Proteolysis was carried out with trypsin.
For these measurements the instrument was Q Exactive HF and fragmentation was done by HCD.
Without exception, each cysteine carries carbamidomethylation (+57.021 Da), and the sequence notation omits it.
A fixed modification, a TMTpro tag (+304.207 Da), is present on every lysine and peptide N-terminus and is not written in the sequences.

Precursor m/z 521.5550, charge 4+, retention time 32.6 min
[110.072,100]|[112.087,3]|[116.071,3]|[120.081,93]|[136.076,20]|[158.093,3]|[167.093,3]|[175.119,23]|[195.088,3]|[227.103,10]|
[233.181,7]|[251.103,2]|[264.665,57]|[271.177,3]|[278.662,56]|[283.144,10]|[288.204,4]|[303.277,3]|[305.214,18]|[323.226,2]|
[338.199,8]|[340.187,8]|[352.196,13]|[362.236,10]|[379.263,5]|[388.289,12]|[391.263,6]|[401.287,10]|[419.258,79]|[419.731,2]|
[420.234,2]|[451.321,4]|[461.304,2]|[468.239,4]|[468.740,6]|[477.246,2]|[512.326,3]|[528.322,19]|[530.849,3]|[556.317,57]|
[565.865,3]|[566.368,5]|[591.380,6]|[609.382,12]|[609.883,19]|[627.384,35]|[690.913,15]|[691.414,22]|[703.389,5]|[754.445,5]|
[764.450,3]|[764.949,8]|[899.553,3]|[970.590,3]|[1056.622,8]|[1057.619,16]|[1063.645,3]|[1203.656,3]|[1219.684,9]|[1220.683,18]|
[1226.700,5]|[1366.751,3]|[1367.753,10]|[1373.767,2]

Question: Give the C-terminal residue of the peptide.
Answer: Arginine, written R.

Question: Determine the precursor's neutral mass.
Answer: From (m/z − 1.00728) × 4 we get 2082.191 Da.

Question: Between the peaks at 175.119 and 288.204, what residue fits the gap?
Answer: Taking the difference yields 113.085, in agreement with leucine or isoleucine (L/I), residue mass 113.084.

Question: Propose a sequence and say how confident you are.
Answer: GGHFYSAKPEILR (prob. 99%)

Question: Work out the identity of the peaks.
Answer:
110.072,imm(H)
112.087,imm(R-NH3)
120.081,imm(F)
136.076,imm(Y)
158.093,y1-NH3
167.093,int(GH-CO)
175.119,y1
195.088,int(GH)
227.103,int(PE)
251.103,int(YS)
271.177,y2-NH3
278.662,b3^2
288.204,y2
305.214,whole tag
340.187,int(PEI)
352.196,b4^2
362.236,b1
391.263,a2
401.287,y3
419.258,b2
468.239,b6-H2O^2
477.246,b6^2
528.322,a3
556.317,b3
565.865,y7^2
591.380,int(SAK)
609.382,y8^2
627.384,y5
690.913,y9^2
691.414,y9^2 isotope
703.389,b4
754.445,int(YSAK)
764.450,y10^2

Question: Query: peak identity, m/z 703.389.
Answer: Assignment for m/z 703.389: b4, i.e. the first 4 residues (GGHF), charge 1+.